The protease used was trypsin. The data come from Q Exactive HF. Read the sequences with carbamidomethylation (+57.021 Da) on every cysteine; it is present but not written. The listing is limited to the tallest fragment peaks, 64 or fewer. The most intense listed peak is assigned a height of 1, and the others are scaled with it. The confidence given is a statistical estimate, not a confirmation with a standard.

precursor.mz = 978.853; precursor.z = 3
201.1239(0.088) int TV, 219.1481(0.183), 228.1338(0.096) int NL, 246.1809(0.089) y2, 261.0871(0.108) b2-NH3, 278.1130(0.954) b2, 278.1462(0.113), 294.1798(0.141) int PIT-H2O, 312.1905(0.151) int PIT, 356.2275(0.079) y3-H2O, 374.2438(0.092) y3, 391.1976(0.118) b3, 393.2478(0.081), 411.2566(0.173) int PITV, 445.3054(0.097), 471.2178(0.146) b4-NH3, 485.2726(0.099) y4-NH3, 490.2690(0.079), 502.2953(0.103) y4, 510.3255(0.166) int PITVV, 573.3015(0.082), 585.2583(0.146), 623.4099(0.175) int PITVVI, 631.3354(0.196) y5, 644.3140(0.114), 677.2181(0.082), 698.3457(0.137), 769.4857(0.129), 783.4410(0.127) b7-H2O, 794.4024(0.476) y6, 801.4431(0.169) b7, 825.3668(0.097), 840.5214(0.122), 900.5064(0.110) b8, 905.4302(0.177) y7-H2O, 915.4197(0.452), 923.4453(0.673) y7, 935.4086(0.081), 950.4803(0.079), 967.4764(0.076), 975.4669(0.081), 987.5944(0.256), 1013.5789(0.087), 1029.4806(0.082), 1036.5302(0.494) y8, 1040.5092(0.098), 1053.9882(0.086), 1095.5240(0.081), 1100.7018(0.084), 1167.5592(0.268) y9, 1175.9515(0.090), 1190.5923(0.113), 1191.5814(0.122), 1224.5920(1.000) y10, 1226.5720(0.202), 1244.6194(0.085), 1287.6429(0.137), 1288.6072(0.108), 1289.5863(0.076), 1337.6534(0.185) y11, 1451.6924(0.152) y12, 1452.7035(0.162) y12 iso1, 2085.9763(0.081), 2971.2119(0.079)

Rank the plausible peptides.
YNLPITVVILNNENLGMIEYEQQVK
Probability correct: 0.90
Runners-up: -

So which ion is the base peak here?
The identity of the m/z 1224.5920 peak is y10: the last 10 residues (GMIEYEQQVK), charge 1+.

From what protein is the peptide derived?
Pyruvate oxidase (BATR1942_20900, A0ABN3ZHM6), residues 450 to 474.

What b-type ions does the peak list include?
b2, b3, b7 and b8.